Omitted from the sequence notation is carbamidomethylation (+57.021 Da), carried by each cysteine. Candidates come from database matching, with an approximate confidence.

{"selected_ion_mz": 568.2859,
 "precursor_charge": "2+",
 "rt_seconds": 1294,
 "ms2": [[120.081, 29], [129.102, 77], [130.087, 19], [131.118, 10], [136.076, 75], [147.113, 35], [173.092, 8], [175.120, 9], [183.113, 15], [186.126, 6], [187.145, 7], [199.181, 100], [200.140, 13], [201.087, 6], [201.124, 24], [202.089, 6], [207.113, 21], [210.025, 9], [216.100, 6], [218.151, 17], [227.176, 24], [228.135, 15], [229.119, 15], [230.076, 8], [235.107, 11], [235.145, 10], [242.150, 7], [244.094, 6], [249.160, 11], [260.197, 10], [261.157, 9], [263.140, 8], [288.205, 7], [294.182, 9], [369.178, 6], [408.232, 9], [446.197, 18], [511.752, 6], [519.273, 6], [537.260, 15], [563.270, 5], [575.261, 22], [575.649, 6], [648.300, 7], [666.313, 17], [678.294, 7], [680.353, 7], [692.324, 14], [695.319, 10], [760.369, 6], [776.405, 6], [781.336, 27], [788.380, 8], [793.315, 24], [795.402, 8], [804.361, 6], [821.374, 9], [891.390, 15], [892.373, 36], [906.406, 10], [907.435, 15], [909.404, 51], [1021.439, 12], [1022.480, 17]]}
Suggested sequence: LLQDEENFK (confidence 99%)
Modifications: none | Formula: C50H78N12O18 | Bond coverage: 8 of 8 | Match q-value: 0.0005
Assigned peaks: 199.18: a2 | 129.10: y1-H2O | 909.40: y7 | 892.37: y7-NH3 | 147.11: y1 | 120.08: Imm-F | 781.34: y6 | 227.18: b2 | 130.09: y1-NH3 | 446.20: y7-H2O(2+) | 1022.48: y8 | 666.31: y5 | 891.39: y7-H2O | 537.26: y4 | 408.23: y3 | 294.18: y2 | 242.15: internal LQ | 648.30: y5-H2O | 244.09: internal QD | 216.10: internal QD-CO | 511.75: y8(2+)

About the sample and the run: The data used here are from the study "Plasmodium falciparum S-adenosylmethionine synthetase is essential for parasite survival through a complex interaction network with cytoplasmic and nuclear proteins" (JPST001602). Experimental condition: organism: Plasmodium falciparum; strain: NF54; extract: streptavidin pull-down of biotinylated proteins; method: nanoLC-MS/MS Orbitrap Exploris 480 DDA positive mode. The protein sample was treated with trypsin for digestion. Dissociation method: HCD.